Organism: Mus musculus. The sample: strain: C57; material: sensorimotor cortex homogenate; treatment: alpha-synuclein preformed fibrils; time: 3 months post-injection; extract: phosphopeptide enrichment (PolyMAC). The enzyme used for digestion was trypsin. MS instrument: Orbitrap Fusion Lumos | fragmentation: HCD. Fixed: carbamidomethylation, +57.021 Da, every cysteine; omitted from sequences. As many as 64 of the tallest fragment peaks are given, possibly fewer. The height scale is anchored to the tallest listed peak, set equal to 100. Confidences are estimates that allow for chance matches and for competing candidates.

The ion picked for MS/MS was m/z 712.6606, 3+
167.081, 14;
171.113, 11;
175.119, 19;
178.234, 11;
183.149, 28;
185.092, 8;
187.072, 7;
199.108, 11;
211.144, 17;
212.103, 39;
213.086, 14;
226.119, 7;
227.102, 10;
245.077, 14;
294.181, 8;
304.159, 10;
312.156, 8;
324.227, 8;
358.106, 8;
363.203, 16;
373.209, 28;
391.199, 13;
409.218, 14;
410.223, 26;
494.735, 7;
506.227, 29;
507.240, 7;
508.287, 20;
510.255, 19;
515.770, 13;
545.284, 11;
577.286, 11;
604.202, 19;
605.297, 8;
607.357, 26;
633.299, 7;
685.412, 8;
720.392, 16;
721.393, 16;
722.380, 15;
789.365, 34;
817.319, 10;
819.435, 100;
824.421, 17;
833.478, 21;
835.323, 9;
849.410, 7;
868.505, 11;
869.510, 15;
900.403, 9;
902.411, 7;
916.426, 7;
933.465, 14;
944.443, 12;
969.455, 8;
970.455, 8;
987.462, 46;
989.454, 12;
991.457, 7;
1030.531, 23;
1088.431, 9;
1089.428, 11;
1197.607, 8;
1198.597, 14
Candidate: QPS(+79.97)LDVDVGDPNPDVVSFR, 0.99
Chemical formula: C89H139N24O35P
Calculated monoisotopic mass: 2134.9572 Da
Precursor error: +1.3 ppm
Matched intensity: 33%
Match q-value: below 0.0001
Order taken from the database: Q1-P2, S3-D7, V8-D10, P11-N12, S17-F18
Fragment assignments:
167.081, 14 [n/a];
171.113, 11 [n/a];
175.119, 19 [y1];
178.234, 11 [n/a];
183.149, 28 [n/a];
185.092, 8 [n/a];
187.072, 7 [n/a];
199.108, 11 [n/a];
211.144, 17 [n/a];
212.103, 39 [n/a];
213.086, 14 [n/a];
226.119, 7 [b2];
227.102, 10 [n/a];
245.077, 14 [n/a];
294.181, 8 [n/a];
304.159, 10 [n/a];
312.156, 8 [int PDV];
324.227, 8 [n/a];
358.106, 8 [n/a];
363.203, 16 [n/a];
373.209, 28 [n/a];
391.199, 13 [n/a];
409.218, 14 [y3];
410.223, 26 [y7 2+];
494.735, 7 [n/a];
506.227, 29 [n/a];
507.240, 7 [n/a];
508.287, 20 [y4];
510.255, 19 [n/a];
515.770, 13 [y9 2+];
545.284, 11 [n/a];
577.286, 11 [n/a];
604.202, 19 [b5-NH3];
605.297, 8 [n/a];
607.357, 26 [y5];
633.299, 7 [n/a];
685.412, 8 [n/a];
720.392, 16 [n/a];
721.393, 16 [n/a];
722.380, 15 [y6];
789.365, 34 [n/a];
817.319, 10 [b7-H2O];
819.435, 100 [y7];
824.421, 17 [n/a];
833.478, 21 [n/a];
835.323, 9 [b7];
849.410, 7 [n/a];
868.505, 11 [n/a];
869.510, 15 [n/a];
900.403, 9 [n/a];
902.411, 7 [n/a];
916.426, 7 [n/a];
933.465, 14 [n/a];
944.443, 12 [n/a];
969.455, 8 [n/a];
970.455, 8 [n/a];
987.462, 46 [n/a];
989.454, 12 [n/a];
991.457, 7 [n/a];
1030.531, 23 [y9];
1088.431, 9 [b10-H2O];
1089.428, 11 [b10-H2O iso1];
1197.607, 8 [n/a];
1198.597, 14 [n/a]